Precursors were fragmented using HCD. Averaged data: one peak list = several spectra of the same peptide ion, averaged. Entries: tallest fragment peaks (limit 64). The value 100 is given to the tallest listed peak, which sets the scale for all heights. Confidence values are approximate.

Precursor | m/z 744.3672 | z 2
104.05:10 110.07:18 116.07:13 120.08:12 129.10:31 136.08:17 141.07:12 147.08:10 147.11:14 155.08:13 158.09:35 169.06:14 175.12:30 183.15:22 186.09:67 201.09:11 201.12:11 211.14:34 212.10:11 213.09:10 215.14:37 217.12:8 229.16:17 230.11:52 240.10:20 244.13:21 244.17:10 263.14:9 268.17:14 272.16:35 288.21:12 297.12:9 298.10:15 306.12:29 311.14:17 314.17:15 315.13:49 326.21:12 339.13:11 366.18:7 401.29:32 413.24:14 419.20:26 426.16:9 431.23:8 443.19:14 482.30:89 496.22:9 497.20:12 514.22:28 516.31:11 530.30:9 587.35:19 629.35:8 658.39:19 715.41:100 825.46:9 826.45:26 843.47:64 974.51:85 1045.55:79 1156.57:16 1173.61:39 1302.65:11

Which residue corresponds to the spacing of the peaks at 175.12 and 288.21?
The gap comes to 113.09. The residue that fits is leucine or isoleucine (L/I), residue mass 113.08.

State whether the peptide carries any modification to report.
Negative.

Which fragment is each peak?
104.05 = M immonium; 158.09 = a2; 169.06 = b2-NH3; 175.12 = y1; 186.09 = b2; 201.09 = int AE; 288.21 = y2; 297.12 = b3-H2O; 298.10 = b3-NH3; 315.13 = b3; 401.29 = y3; 413.24 = int ADIL; 426.16 = b4-NH3; 443.19 = b4; 496.22 = b5-H2O; 497.20 = b5-NH3; 514.22 = b5; 516.31 = y4; 587.35 = y5; 658.39 = y6; 715.41 = y7; 825.46 = y8-H2O; 826.45 = y8-NH3; 843.47 = y8; 974.51 = y9; 1045.55 = y10; 1156.57 = y11-NH3; 1173.61 = y11; 1302.65 = y12

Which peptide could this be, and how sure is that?
1. NAEQAMQGAADILR (0.99)